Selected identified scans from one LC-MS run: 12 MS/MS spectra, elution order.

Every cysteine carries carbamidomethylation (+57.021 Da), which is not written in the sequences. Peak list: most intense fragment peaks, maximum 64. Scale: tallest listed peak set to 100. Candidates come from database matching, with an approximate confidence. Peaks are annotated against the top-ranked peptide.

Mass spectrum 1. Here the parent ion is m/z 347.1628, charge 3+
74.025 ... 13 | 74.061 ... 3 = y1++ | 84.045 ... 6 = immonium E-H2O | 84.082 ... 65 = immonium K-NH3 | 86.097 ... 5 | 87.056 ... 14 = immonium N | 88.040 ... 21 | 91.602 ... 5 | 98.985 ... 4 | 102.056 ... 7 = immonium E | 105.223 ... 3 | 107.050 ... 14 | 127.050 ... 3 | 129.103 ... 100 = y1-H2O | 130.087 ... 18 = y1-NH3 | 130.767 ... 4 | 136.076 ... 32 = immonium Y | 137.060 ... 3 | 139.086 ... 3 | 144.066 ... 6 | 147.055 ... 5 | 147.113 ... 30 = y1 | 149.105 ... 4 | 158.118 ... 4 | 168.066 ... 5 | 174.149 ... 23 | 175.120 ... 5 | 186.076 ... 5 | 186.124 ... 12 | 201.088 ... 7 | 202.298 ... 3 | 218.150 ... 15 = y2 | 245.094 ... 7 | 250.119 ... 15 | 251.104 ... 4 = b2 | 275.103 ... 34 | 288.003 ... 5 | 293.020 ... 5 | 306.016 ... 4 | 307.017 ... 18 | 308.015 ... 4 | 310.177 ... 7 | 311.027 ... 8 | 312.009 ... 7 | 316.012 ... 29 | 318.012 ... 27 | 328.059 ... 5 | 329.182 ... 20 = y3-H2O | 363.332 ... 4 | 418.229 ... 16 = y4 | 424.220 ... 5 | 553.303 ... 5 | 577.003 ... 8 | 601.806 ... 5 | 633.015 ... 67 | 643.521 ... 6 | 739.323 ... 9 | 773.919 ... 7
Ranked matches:
#1 SYENQAEAK (confidence 0.95)
Species: Rattus norvegicus
Stretches of unproven order: S1-Y2, E3-Q5, A6-E7

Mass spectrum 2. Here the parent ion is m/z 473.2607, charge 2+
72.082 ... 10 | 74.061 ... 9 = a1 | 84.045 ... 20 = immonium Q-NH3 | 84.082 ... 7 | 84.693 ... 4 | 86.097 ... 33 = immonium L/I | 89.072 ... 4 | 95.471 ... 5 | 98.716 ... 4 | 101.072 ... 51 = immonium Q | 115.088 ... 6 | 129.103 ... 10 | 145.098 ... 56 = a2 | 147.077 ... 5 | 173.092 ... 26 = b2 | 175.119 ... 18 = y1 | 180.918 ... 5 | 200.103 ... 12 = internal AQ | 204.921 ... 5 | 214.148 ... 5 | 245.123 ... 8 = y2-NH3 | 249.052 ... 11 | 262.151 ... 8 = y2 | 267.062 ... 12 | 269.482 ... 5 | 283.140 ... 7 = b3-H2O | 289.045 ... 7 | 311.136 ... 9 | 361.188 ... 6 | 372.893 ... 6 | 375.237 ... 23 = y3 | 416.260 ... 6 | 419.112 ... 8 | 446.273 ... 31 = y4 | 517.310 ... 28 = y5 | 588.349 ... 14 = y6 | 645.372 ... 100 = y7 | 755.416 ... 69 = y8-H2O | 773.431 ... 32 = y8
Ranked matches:
#1 TAQGAAALSR (confidence 0.99)
Species: Rattus norvegicus
Stretches of unproven order: T1-A2

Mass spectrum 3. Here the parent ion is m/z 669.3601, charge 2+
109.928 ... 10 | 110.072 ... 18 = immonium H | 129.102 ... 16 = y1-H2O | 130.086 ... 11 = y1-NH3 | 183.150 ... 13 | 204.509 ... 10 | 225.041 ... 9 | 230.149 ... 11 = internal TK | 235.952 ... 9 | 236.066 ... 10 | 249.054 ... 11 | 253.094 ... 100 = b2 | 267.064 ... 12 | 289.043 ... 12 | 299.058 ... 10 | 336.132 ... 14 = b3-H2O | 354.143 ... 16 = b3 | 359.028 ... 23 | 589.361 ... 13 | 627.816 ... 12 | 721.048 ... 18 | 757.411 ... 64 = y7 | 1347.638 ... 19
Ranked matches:
#1 DHTKVPIEEAAK (confidence 0.90)
Stretches of unproven order: D1-H2, K4-V5, P6-K12

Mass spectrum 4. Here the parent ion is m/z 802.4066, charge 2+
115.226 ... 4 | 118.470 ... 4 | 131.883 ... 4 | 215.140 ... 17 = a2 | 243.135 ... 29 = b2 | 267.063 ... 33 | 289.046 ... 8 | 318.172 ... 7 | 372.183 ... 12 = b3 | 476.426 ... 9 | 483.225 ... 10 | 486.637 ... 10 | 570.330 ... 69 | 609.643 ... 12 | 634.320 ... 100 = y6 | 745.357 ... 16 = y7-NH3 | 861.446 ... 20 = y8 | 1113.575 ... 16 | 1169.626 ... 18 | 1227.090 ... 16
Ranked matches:
#1 LEESGGGLVQPGM[Oxidation]SVK (confidence 0.85)
#2 something unlisted (confidence 0.15)
Stretches of unproven order: L1-E2, S4-L8, V9-Q10, P11-K16

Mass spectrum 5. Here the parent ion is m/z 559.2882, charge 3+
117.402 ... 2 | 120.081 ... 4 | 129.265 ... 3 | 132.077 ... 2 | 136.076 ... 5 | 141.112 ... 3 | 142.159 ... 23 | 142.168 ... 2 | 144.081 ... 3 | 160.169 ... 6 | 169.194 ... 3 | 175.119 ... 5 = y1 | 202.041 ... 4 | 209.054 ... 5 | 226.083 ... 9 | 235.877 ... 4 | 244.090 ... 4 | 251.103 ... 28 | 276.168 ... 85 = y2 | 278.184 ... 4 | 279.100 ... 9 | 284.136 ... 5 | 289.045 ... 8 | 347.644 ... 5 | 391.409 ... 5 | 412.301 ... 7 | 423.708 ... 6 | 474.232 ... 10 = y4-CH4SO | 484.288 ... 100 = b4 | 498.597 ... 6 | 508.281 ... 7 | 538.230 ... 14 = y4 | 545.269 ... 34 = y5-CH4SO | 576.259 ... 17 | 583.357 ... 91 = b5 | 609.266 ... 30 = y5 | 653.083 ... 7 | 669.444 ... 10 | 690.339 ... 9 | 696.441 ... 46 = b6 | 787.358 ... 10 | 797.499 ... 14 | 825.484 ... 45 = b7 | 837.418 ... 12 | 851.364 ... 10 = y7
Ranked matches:
#1 IRVDVLENQAM[Oxidation]DTR (confidence 0.99)
Stretches of unproven order: I1-D4, N8-Q9, M11-D12

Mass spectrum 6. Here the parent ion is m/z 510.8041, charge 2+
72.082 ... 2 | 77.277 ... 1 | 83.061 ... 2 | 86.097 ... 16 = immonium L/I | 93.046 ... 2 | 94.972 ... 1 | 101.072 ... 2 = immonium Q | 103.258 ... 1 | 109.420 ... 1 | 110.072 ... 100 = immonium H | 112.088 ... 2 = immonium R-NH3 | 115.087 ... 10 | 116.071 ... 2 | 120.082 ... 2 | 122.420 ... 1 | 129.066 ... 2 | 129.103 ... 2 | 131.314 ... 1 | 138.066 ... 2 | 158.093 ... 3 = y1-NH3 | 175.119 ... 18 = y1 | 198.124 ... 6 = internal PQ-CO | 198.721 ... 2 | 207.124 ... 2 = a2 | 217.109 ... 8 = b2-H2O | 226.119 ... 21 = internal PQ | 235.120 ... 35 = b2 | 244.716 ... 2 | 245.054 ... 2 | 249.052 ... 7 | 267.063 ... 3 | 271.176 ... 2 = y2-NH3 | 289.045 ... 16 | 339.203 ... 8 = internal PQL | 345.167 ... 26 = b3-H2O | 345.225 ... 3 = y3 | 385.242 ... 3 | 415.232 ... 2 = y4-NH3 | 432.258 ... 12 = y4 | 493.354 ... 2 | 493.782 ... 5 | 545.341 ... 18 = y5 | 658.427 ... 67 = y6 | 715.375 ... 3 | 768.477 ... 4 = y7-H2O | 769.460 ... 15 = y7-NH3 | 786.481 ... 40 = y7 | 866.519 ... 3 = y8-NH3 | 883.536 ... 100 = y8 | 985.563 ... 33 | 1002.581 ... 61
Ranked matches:
#1 HPQLLSGIR (confidence 0.99)
Species: Rattus norvegicus
Stretches of unproven order: G7-I8

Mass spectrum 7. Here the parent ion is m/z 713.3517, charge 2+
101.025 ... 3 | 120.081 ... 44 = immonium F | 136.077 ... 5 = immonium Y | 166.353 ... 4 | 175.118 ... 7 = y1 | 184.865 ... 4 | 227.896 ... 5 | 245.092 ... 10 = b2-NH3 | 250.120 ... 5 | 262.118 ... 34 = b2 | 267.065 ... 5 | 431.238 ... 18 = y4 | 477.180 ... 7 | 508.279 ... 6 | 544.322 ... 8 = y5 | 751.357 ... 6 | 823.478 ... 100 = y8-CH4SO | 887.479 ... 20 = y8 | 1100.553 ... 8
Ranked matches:
#1 FNNYPM[Oxidation]VLGAQR (confidence 0.90)
Species: Rattus norvegicus
Stretches of unproven order: F1-N2, N3-Y4, P5-V7, G9-Q11

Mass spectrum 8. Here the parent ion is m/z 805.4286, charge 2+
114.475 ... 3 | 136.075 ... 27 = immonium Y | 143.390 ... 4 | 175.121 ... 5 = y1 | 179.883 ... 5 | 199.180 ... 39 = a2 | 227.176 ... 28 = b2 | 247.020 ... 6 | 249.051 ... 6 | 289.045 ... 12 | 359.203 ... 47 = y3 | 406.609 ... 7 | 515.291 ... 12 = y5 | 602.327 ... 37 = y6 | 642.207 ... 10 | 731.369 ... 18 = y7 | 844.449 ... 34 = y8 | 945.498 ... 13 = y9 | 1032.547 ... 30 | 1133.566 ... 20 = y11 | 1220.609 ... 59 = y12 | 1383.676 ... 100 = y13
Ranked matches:
#1 LIYSTSTLESGVPSR (confidence 0.99)
Species: Rattus norvegicus
Stretches of unproven order: T5-S6, G11-V12, P13-S14

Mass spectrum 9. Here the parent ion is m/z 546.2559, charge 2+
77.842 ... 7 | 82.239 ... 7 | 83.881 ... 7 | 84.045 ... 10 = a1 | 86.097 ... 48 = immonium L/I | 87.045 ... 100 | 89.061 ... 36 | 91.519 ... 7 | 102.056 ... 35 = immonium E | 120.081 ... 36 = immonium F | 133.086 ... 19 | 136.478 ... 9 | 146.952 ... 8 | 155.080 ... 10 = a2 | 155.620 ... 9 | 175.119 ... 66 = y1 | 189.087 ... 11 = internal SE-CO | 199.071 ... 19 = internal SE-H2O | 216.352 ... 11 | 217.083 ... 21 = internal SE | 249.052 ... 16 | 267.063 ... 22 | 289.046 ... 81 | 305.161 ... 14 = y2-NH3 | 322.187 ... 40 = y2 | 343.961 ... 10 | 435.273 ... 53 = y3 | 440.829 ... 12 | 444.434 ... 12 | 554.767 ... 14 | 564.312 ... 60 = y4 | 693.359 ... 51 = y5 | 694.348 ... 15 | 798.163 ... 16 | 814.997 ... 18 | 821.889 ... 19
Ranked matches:
#1 [Gln->pyro-Glu]-QASEEELFR (confidence 0.99)
Stretches of unproven order: Q1-E4

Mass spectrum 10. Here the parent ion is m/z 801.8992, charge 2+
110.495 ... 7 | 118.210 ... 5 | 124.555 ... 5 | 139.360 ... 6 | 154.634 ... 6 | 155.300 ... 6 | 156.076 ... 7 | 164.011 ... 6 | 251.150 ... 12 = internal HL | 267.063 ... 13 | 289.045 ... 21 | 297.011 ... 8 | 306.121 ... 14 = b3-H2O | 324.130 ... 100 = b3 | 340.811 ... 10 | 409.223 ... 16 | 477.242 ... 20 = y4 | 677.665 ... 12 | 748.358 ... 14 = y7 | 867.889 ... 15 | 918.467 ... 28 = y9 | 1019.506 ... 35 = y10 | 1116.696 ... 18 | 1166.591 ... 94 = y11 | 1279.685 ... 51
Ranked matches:
#1 ADHLFTGIVGDTSNR (confidence 0.90)
Stretches of unproven order: A1-H3, G7-I8, V9-D11, T12-R15

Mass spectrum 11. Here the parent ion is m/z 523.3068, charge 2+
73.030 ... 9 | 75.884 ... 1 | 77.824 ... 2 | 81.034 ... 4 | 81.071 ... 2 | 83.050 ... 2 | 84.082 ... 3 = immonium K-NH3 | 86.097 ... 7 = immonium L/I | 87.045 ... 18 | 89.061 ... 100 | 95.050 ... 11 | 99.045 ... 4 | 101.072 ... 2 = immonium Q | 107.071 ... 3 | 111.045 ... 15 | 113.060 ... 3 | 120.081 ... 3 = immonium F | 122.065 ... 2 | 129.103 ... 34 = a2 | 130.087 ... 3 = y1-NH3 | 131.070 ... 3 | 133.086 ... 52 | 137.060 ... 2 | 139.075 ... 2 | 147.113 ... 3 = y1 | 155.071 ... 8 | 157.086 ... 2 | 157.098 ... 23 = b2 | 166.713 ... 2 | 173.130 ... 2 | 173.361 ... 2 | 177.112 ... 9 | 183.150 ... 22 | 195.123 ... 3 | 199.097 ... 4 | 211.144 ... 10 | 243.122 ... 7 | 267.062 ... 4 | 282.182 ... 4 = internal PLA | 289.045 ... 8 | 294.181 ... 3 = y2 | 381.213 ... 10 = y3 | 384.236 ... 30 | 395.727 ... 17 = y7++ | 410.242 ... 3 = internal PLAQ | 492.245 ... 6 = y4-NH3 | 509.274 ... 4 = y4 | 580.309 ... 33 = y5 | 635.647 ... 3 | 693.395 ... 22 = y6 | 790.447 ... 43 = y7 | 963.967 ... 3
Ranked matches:
#1 GVVPLAQSFK (confidence 0.99)
Stretches of unproven order: G1-V2

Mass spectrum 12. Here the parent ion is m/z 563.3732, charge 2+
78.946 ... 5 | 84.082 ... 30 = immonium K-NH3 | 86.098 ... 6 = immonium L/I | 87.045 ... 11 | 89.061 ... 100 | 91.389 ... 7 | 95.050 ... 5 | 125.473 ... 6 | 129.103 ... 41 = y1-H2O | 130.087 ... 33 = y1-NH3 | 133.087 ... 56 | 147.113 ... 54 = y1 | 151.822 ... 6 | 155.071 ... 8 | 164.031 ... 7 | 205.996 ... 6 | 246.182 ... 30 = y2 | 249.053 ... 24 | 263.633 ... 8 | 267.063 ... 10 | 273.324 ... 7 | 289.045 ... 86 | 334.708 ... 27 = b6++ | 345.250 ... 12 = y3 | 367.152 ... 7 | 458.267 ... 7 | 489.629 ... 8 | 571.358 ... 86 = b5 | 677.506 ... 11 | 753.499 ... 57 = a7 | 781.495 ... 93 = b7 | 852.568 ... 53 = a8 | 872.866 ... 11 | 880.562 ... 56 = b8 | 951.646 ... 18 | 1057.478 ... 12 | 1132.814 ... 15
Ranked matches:
#1 RLTSLPIVVK (confidence 0.99)
Species: Rattus norvegicus
Stretches of unproven order: R1-L5

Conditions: Origin (species): Rattus norvegicus. Experimental condition: material: liver subcellular fraction; extract: co-immunoprecipitation. The proteins were cleaved with trypsin.